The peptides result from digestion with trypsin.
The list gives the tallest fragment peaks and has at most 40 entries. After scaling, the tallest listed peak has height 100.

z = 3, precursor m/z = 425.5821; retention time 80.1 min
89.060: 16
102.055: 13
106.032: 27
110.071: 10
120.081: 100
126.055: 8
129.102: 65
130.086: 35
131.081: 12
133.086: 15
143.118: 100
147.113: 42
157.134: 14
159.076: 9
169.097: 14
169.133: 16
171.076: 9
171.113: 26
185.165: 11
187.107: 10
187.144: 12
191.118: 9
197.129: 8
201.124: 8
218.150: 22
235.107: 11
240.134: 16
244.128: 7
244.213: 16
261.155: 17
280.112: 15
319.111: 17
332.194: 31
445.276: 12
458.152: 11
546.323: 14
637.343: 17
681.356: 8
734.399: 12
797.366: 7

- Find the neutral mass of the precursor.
  Subtract 1.00728 from the m/z and multiply the result by 3: 1273.724 Da.

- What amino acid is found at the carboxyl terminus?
  K = lysine.

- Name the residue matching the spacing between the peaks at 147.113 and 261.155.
  The two peaks differ by 114.042; this matches asparagine (N), residue mass 114.043.

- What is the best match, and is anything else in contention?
  GLVSAISTTIANK, high, 99%

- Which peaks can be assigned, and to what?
  y1-H2O (129.102); y1-NH3 (130.086); y2^2 (131.081); a2 (143.118); y1 (147.113); b2 (171.113); y2-NH3 (244.128); y2 (261.155); y3 (332.194); y4 (445.276); y5 (546.323); y7 (734.399)

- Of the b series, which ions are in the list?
  b2.